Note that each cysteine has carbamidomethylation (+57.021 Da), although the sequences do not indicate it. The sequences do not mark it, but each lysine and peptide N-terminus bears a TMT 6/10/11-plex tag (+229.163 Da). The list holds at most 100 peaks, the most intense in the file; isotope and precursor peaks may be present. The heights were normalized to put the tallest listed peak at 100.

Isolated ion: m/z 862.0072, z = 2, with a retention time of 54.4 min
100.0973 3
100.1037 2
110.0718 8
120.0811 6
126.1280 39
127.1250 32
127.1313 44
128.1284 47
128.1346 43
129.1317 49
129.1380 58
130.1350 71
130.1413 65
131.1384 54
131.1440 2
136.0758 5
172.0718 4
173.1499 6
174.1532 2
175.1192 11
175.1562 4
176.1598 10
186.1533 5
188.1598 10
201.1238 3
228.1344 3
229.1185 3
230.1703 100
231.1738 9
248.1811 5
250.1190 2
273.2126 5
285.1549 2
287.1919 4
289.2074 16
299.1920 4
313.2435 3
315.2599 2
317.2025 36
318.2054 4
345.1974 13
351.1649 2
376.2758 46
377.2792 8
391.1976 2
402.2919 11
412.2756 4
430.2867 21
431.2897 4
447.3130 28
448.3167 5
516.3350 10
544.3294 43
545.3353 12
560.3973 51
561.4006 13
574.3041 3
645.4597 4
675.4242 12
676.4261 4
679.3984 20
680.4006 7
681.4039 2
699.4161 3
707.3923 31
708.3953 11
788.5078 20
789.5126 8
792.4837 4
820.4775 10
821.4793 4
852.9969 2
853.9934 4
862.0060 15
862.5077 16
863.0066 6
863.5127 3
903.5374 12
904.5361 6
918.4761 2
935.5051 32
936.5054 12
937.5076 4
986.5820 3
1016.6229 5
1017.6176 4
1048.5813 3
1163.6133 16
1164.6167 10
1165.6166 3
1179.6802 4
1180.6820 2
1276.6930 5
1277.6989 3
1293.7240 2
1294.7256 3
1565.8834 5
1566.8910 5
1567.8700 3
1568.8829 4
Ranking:
* SLNYIDLDLAK: 99%
Modifications: only the fixed ones | Formula: C73[13C]8H133N15[15N]2O23 | Monoisotopic mass: 1721.9969 Da | Precursor mass error: +1.7 ppm | Share of listed intensity explained: 89% | Bonds covered: 10 of 10 | From protein: Insulin receptor substrate 1 (Irs1, P35569) | Protein positions: 1170-1180
Assignments: 126.1280 = reporter; 127.1250 = reporter; 127.1313 = reporter; 128.1284 = reporter; 128.1346 = reporter; 129.1317 = reporter; 129.1380 = reporter; 130.1350 = reporter; 130.1413 = reporter; 131.1384 = reporter; 131.1440 = reporter; 136.0758 = imm. Y; 201.1238 = internal-ID-CO; 228.1344 = internal-LN; 229.1185 = internal-ID; 230.1703 = whole tag; 231.1738 = whole tag iso1; 289.2074 = a1; 317.2025 = b1; 318.2054 = b1 iso1; 376.2758 = y1; 377.2792 = y1 iso1; 391.1976 = internal-LNY; 402.2919 = a2; 412.2756 = b2-H2O; 430.2867 = b2; 431.2897 = b2 iso1; 447.3130 = y2; 448.3167 = y2 iso1; 516.3350 = a3; 544.3294 = b3; 545.3353 = b3 iso1; 560.3973 = y3; 561.4006 = y3 iso1; 675.4242 = y4; 676.4261 = y4 iso1; 679.3984 = a4; 680.4006 = a4 iso1; 681.4039 = a4 iso2; 707.3923 = b4; 708.3953 = b4 iso1; 788.5078 = y5; 789.5126 = y5 iso1; 792.4837 = a5; 820.4775 = b5; 821.4793 = b5 iso1; 852.9969 = prec-H2O(2+); 862.0060 = prec(2+); 862.5077 = prec(2+) iso1; 863.0066 = prec(2+) iso2; 863.5127 = prec(2+) iso3; 903.5374 = y6; 904.5361 = y6 iso1; 918.4761 = b6-NH3; 935.5051 = b6; 936.5054 = b6 iso1; 937.5076 = b6 iso2; 1016.6229 = y7; 1017.6176 = y7 iso1; 1048.5813 = b7; 1163.6133 = b8; 1164.6167 = b8 iso1; 1165.6166 = b8 iso2; 1179.6802 = y8; 1180.6820 = y8 iso1; 1276.6930 = b9; 1277.6989 = b9 iso1; 1293.7240 = y9

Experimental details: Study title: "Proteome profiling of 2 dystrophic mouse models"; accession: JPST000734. The sample derives from Mus musculus. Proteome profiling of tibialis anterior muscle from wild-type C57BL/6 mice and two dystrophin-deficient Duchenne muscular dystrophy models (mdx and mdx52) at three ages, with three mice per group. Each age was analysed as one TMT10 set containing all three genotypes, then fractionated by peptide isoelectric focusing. Muscle cryosections lysed in SDS, filter-aided digestion with trypsin, TMT10plex labelling, IPG-IEF pH 3.7-4.9 peptide fractionation; nanoLC C18 with DMSO/formic acid gradient, Q Exactive data-dependent top-5 HCD. Recorded for this sample: strain: C57BL/6 background; material: tibialis anterior muscle; health: mixed: healthy and Duchenne muscular dystrophy models; time: 80 weeks of age; multiplexed genotypes: wild type, mdx, mdx52 (3 mice each); fraction: IEF fraction 34. Proteolytic enzyme: trypsin. How were the spectra acquired? On Q Exactive, using HCD.